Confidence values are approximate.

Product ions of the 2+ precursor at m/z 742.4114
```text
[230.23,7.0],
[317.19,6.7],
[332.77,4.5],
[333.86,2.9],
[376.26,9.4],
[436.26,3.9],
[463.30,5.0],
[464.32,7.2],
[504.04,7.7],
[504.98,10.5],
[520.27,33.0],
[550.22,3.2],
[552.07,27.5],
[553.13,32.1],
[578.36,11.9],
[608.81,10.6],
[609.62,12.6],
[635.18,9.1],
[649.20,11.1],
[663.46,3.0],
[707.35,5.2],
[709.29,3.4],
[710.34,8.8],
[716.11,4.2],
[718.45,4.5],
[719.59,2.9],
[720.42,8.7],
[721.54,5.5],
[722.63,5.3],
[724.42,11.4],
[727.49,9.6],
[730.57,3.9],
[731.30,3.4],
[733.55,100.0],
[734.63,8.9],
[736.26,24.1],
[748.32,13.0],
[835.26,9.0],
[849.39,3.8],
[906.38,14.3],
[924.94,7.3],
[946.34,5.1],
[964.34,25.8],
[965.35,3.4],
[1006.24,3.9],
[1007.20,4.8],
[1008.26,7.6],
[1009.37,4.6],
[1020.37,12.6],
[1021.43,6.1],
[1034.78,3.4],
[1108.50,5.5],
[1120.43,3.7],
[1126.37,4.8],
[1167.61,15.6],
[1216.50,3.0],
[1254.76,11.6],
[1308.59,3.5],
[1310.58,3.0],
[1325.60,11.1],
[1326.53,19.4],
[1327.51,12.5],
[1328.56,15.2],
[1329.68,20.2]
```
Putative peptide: (+229.16)-SFNGLSEGSK(+229.16)
Assignment confidence: near certain
Elemental formula: C59[13C]8H108N14[15N]2O21 | Precursor error: -0.1 ppm | Matched intensity: 49% | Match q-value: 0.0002 | Protein: Microtubule-associated protein 1B (Map1b, P14873) | Location: 1178-1187 | Species: Mus musculus | Precursor neutral mass: 1482.808 Da | Cleavage: one end was not made by the enzyme | Order not shown by the fragments: none
Ions assigned:
```text
[230.23,7.0] = none,
[317.19,6.7] = b(1),
[332.77,4.5] = none,
[333.86,2.9] = none,
[376.26,9.4] = y(1),
[436.26,3.9] = a(2),
[463.30,5.0] = y(2),
[464.32,7.2] = b(2),
[504.04,7.7] = none,
[504.98,10.5] = none,
[520.27,33.0] = y(3),
[550.22,3.2] = a(3),
[552.07,27.5] = none,
[553.13,32.1] = none,
[578.36,11.9] = b(3),
[608.81,10.6] = none,
[609.62,12.6] = none,
[635.18,9.1] = b(4),
[649.20,11.1] = y(4),
[663.46,3.0] = none,
[707.35,5.2] = none,
[709.29,3.4] = none,
[710.34,8.8] = none,
[716.11,4.2] = none,
[718.45,4.5] = none,
[719.59,2.9] = none,
[720.42,8.7] = none,
[721.54,5.5] = none,
[722.63,5.3] = none,
[724.42,11.4] = none,
[727.49,9.6] = none,
[730.57,3.9] = none,
[731.30,3.4] = b(5)-17,
[733.55,100.0] = p-18(2+),
[734.63,8.9] = none,
[736.26,24.1] = y(5),
[748.32,13.0] = b(5),
[835.26,9.0] = b(6),
[849.39,3.8] = y(6),
[906.38,14.3] = y(7),
[924.94,7.3] = none,
[946.34,5.1] = b(7)-18,
[964.34,25.8] = b(7),
[965.35,3.4] = b(7) 13C,
[1006.24,3.9] = none,
[1007.20,4.8] = none,
[1008.26,7.6] = none,
[1009.37,4.6] = none,
[1020.37,12.6] = y(8),
[1021.43,6.1] = none,
[1034.78,3.4] = none,
[1108.50,5.5] = b(9),
[1120.43,3.7] = none,
[1126.37,4.8] = none,
[1167.61,15.6] = y(9),
[1216.50,3.0] = none,
[1254.76,11.6] = none,
[1308.59,3.5] = none,
[1310.58,3.0] = none,
[1325.60,11.1] = none,
[1326.53,19.4] = none,
[1327.51,12.5] = none,
[1328.56,15.2] = none,
[1329.68,20.2] = none
```

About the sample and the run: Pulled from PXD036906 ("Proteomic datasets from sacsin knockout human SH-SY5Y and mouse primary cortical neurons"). Organism of origin: Mus musculus. The digestion used trypsin. Frag. method: CID. MS2 resolution: low (0.5 m/z tolerance).